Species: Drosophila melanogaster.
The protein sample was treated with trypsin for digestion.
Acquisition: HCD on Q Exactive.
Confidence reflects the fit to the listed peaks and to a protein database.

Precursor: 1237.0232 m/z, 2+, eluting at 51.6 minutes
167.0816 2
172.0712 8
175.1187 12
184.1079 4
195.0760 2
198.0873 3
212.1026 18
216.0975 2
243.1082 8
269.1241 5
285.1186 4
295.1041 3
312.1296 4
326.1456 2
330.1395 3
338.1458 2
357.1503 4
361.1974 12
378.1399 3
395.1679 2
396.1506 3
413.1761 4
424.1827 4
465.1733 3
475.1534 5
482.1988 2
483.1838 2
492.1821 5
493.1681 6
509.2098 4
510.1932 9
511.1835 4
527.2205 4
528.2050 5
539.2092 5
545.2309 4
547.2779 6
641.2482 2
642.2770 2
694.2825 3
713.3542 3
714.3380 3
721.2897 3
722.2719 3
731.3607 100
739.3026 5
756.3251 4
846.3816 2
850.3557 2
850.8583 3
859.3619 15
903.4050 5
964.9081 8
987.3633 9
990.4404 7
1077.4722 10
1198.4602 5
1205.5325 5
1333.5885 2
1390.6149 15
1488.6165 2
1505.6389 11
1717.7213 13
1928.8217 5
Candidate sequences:
1. GNASTNPNPDN[+0.9840]GQQSSGDPSWWR - 99%
Monoisotopic mass: 2472.0327 Da
Precursor mass error: -0.3 ppm
Intensity explained: 78%
Bonds covered: 18 of 22
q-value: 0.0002
Taxon: Drosophila melanogaster
Precursor neutral mass: 2472.032 Da
What each peak is: 172.0712: b(2); 175.1187: y(1); 184.1079: int NP-CO; 198.0873: int TN-H2O; 212.1026: int NP; 216.0975: int TN; 243.1082: b(3); 312.1296: b(4)-H2O; 326.1456: int NPN; 330.1395: b(4); 361.1974: y(2); 413.1761: b(5)-H2O; 424.1827: int PNPD; 527.2205: b(6)-H2O; 528.2050: b(6)-NH3; 539.2092: int PNPDN[+0.9840]; 545.2309: b(6); 547.2779: y(3); 641.2482: int PDN[+0.9840]GQQ; 642.2770: b(7); 713.3542: y(5)-H2O; 714.3380: y(5)-NH3; 731.3607: y(5); 739.3026: b(8)-NH3; 756.3251: b(8); 846.3816: y(6); 850.3557: y(15)-H2O 2+; 850.8583: y(15)-H2O 2+ 13C; 859.3619: y(15) 2+; 903.4050: y(7); 964.9081: y(17) 2+; 990.4404: y(8); 1077.4722: y(9); 1205.5325: y(10); 1333.5885: y(11); 1390.6149: y(12); 1488.6165: y(13)-NH3; 1505.6389: y(13); 1717.7213: y(15); 1928.8217: y(17)